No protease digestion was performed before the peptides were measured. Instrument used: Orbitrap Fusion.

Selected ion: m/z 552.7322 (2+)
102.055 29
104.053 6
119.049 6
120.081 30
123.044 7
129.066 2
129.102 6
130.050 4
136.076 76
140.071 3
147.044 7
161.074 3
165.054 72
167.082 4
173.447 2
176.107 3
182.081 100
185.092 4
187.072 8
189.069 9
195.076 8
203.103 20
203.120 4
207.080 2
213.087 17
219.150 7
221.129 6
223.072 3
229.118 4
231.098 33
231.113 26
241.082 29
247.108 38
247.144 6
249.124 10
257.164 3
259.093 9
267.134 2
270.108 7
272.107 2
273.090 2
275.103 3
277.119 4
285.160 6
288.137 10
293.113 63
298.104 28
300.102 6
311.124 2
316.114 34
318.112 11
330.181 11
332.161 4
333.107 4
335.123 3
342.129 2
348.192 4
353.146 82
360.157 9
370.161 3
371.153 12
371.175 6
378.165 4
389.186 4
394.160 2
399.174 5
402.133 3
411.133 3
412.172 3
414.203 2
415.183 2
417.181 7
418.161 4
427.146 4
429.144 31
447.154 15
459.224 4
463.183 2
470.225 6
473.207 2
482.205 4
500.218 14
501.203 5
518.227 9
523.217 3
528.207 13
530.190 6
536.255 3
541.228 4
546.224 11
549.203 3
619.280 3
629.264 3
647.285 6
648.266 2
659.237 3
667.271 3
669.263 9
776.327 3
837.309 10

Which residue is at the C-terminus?
Y = tyrosine.

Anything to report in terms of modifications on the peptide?
No reportable modification.

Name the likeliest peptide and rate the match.
EEGMVFTEY [very strong, 99%]

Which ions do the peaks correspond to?
102.06,a1
104.05,M immonium
120.08,F immonium
136.08,Y immonium
161.07,int GM-CO
182.08,y1
187.07,int EG
189.07,int GM
219.15,int VF-CO
221.13,int FT-CO
231.10,a2
231.11,int FT-H2O
241.08,b2-H2O
247.14,int VF
249.12,int FT
259.09,b2
288.14,int GMV
293.11,y2-H2O
298.10,b3-H2O
300.10,int EGM-H2O
311.12,y2
316.11,b3
318.11,int EGM
330.18,int VFT-H2O
348.19,int VFT
360.16,int FTE-H2O
378.17,int FTE
394.16,y3-H2O
412.17,y3
417.18,int EGMV
429.14,b4-H2O
447.15,b4
518.23,a5
541.23,y4-H2O
546.22,b5
776.33,b7-H2O

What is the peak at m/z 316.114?
The peak at m/z 316.114 belongs to b3, i.e. the first 3 residues (EEG), charge 1+.

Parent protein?
Tyrosine-protein phosphatase non-receptor type 14 (PTPN14, Q15678), residues 905 to 913.